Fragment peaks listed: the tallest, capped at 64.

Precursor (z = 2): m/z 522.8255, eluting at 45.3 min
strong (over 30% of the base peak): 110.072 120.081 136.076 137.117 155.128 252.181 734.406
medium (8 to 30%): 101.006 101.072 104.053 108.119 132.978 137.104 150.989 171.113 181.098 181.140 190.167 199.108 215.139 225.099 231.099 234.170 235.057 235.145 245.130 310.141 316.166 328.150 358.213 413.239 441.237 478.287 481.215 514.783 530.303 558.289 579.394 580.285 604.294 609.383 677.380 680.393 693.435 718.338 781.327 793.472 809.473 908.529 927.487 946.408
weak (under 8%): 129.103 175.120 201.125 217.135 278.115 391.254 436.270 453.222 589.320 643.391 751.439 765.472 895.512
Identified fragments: 120.081: Imm-F; 137.117: y1-H2O+; 155.128: y1+; 234.170: y2-H2O+; 252.181: y2+; 316.166: internal APF; 358.213: internal PFI; 436.270: b4+; 609.383: y5+; 680.393: b6+; 793.472: b7+; 809.473: y7+; 908.529: y8+
Possible identities: {"K(+8)VEAPFIPK(+8)": "99%"}
Mods: a heavy SILAC label on K1 and a heavy SILAC label on K9
Molecular formula: C38[13C]12H81N7[15N]4O12
Error: +1.4 ppm
Intensity explained: 36%
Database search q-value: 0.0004

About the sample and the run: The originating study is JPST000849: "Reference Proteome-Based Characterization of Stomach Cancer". This sample is of Homo sapiens origin. The sample: strain: SNU-16; material: cells; health: stomach cancer; fraction: fraction 6. Digestion was done with trypsin. Spectra were acquired by HCD fragmentation; the instrument was Q Exactive.